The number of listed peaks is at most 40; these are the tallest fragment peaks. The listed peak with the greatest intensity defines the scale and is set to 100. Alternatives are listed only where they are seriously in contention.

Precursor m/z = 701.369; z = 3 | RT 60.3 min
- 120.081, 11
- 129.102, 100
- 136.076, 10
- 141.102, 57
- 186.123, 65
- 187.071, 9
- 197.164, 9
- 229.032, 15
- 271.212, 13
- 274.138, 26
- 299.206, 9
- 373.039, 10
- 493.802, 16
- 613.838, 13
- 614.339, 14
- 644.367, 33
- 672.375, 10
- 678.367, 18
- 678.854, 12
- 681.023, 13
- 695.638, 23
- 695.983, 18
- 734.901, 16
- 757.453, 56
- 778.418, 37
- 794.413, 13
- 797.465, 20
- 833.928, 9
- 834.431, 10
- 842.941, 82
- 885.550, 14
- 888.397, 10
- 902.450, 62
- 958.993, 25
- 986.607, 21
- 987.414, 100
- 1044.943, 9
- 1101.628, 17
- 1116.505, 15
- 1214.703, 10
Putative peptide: (cam)-KISEEDELDTKLTRIPSA
Conf.: possible
Also possible: K(cam)ISEEDELDTKLTRIPSA - possible
The fragments leave the site open.
From protein: Astrocytic phosphoprotein PEA-15 (PEA15, Q15121)
Location: 88-105
Identified fragments for the leading candidate:
  274.14 y3 +PSA
  644.37 y6 +TRI
  757.45 y7 +L
  885.55 y8 +K
  986.61 y9 +T
  493.80 y9²⁺
  1101.63 y10 +D
  1214.70 y11 +L
  672.38 y12²⁺ +E
  794.41 y14²⁺ +ED
  902.45 y16²⁺ +SE
  958.99 y17²⁺ +I
  186.12 b1 +(cam)-K
  299.21 b2 +I
  888.40 b7
  1116.51 b9 +LD
  141.10 b2-H2O²⁺
  271.21 a2

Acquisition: Source organism: Homo sapiens. Experimental condition: material: frontal cortex; clinical group: Alzheimer's disease. Protein cleavage by Lys-N. The measurements used Orbitrap Eclipse as the mass spectrometer and HCD for fragmentation.